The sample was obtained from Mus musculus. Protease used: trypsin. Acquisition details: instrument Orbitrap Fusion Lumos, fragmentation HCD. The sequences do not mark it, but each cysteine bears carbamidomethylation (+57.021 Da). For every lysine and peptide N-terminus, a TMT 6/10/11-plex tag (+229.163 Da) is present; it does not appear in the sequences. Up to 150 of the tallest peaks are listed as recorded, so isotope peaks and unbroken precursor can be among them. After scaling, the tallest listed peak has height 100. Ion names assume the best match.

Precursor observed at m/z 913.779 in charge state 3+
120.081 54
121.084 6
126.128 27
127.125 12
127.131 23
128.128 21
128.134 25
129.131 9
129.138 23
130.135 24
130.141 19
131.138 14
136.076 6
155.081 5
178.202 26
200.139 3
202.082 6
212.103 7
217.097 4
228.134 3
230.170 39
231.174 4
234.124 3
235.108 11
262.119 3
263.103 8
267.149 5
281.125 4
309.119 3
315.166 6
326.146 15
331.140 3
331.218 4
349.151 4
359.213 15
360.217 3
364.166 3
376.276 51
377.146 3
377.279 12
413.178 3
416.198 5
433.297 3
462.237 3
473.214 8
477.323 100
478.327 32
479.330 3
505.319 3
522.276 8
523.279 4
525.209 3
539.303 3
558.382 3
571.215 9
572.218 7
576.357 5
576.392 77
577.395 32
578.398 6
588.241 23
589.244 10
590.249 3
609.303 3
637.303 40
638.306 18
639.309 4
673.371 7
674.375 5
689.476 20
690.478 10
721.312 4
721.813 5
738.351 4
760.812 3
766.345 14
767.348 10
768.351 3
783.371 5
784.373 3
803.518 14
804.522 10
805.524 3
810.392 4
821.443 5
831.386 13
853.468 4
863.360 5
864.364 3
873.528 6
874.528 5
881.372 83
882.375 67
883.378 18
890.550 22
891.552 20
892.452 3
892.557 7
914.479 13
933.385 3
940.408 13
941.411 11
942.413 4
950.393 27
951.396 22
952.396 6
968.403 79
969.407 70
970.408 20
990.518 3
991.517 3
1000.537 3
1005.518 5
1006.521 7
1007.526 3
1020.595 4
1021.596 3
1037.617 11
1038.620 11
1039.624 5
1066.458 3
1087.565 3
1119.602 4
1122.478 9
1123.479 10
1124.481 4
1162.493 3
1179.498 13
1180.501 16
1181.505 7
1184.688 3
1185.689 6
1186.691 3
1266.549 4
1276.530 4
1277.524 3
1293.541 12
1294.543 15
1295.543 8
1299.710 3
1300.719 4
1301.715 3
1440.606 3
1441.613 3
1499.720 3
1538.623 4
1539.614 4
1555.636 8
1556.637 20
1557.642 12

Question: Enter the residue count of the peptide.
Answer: Length: 20 residues.

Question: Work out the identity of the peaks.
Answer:
376.276: y(1)
477.323: y(2)
576.392: y(3)
689.476: y(4)
803.518: y(5)
890.550: y(6)
1037.617: y(7)
1184.688: y(8)
1299.710: y(9)
359.213: b(1)
522.276: b(2)
637.303: b(3)
766.345: b(4)
881.372: b(5)
968.403: b(6)
1122.478: b(8)
1179.498: b(9)
1293.541: b(10)
1440.606: b(11)
1555.636: b(12)
558.382: y(3)-H2O
873.528: y(6)-NH3
1020.595: y(7)-NH3
863.360: b(5)-H2O
950.393: b(6)-H2O
1538.623: b(12)-NH3
331.218: a(1)
609.303: a(3)
738.351: a(4)
940.408: a(6)
155.081: PG internal
200.139: NL-CO internal
202.082: SN internal
212.103: PGG internal
217.097: FS-H2O internal
228.134: NL internal
234.124: NF-CO internal
235.108: FS internal
262.119: NF internal
263.103: FD internal
315.166: SNL internal
326.146: PGGN internal
331.140: FSN-H2O internal
349.151: FSN internal
377.146: NFD internal
462.237: FSNL internal
473.214: PGGNF internal
588.241: PGGNFD internal
120.081: F immonium
136.076: Y immonium
230.170: cleaved tag
126.128: reporter ion
127.125: reporter ion
127.131: reporter ion
128.128: reporter ion
128.134: reporter ion
129.131: reporter ion
129.138: reporter ion
130.135: reporter ion
130.141: reporter ion
131.138: reporter ion
121.084: F immonium iso1
231.174: cleaved tag iso1
360.217: b(1) iso1
377.279: y(1) iso1
478.327: y(2) iso1
479.330: y(2) iso2
523.279: b(2) iso1
577.395: y(3) iso1
578.398: y(3) iso2
589.244: PGGNFD internal iso1
590.249: PGGNFD internal iso2
638.306: b(3) iso1
639.309: b(3) iso2
690.478: y(4) iso1
767.348: b(4) iso1
768.351: b(4) iso2
804.522: y(5) iso1
805.524: y(5) iso2
864.364: b(5)-H2O iso1
874.528: y(6)-NH3 iso1
882.375: b(5) iso1
883.378: b(5) iso2
891.552: y(6) iso1
892.557: y(6) iso2
941.411: a(6) iso1
942.413: a(6) iso2
951.396: b(6)-H2O iso1
952.396: b(6)-H2O iso2
969.407: b(6) iso1
970.408: b(6) iso2
1021.596: y(7)-NH3 iso1
1038.620: y(7) iso1
1039.624: y(7) iso2
1123.479: b(8) iso1
1124.481: b(8) iso2
1180.501: b(9) iso1
1181.505: b(9) iso2
1294.543: b(10) iso1
1295.543: b(10) iso2
1300.719: y(9) iso1
1301.715: y(9) iso2
1441.613: b(11) iso1
1539.614: b(12)-NH3 iso1

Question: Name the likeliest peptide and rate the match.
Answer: EYDEDSPGGNFDFFSNLVTK - very strong, 99%

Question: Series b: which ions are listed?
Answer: b1, b2, b3, b4, b5, b6, b8, b9, b10, b11 and b12.